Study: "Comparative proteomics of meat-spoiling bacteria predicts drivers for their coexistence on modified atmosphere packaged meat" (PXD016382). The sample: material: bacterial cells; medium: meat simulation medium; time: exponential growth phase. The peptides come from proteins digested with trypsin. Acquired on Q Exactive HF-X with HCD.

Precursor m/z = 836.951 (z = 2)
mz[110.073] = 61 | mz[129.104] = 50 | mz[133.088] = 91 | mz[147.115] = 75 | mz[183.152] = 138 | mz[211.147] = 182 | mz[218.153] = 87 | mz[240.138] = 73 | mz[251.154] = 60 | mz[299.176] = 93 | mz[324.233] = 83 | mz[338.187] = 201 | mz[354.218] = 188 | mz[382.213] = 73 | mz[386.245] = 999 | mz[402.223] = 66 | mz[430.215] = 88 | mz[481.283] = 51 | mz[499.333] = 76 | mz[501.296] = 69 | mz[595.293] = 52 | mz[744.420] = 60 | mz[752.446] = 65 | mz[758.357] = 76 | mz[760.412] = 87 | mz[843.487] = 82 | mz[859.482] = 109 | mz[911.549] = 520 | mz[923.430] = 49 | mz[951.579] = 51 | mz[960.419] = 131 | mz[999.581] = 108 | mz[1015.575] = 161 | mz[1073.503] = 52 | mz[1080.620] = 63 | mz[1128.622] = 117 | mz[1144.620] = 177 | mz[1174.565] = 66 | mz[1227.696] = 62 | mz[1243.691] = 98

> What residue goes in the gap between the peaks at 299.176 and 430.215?
The gap comes to 131.039. The residue that fits is methionine (M), residue mass 131.040.

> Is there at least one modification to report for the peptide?
Yes - oxidation on M12.

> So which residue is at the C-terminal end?
K, that is, lysine.

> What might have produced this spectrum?
AGLGMVEGVVNM[Oxidation]IPAAK
Estimated confidence: near certain, 99%
Close rivals: nothing close

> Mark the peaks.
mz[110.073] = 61 [none] | mz[129.104] = 50 [y1-H2O] | mz[133.088] = 91 [none] | mz[147.115] = 75 [y1] | mz[183.152] = 138 [none] | mz[211.147] = 182 [none] | mz[218.153] = 87 [y2] | mz[240.138] = 73 [internal PAA] | mz[251.154] = 60 [none] | mz[299.176] = 93 [b4] | mz[324.233] = 83 [none] | mz[338.187] = 201 [none] | mz[354.218] = 188 [none] | mz[382.213] = 73 [none] | mz[386.245] = 999 [y4] | mz[402.223] = 66 [a5] | mz[430.215] = 88 [b5] | mz[481.283] = 51 [none] | mz[499.333] = 76 [y5] | mz[501.296] = 69 [none] | mz[595.293] = 52 [none] | mz[744.420] = 60 [none] | mz[752.446] = 65 [none] | mz[758.357] = 76 [none] | mz[760.412] = 87 [y7] | mz[843.487] = 82 [none] | mz[859.482] = 109 [y8] | mz[911.549] = 520 [none] | mz[923.430] = 49 [none] | mz[951.579] = 51 [y10-CH4SO] | mz[960.419] = 131 [none] | mz[999.581] = 108 [none] | mz[1015.575] = 161 [y10] | mz[1073.503] = 52 [none] | mz[1080.620] = 63 [y11-CH4SO] | mz[1128.622] = 117 [none] | mz[1144.620] = 177 [y11] | mz[1174.565] = 66 [b12] | mz[1227.696] = 62 [none] | mz[1243.691] = 98 [y12]
Further peaks fit a co-eluting peptide: IPIISAVGHETDTTLSDYAADYR (3+, m/z 836.76): 211.147 b2, 324.233 b3, 338.187 y2, 595.293 y5, 758.357 y6, 960.419 y8, 1073.503 y9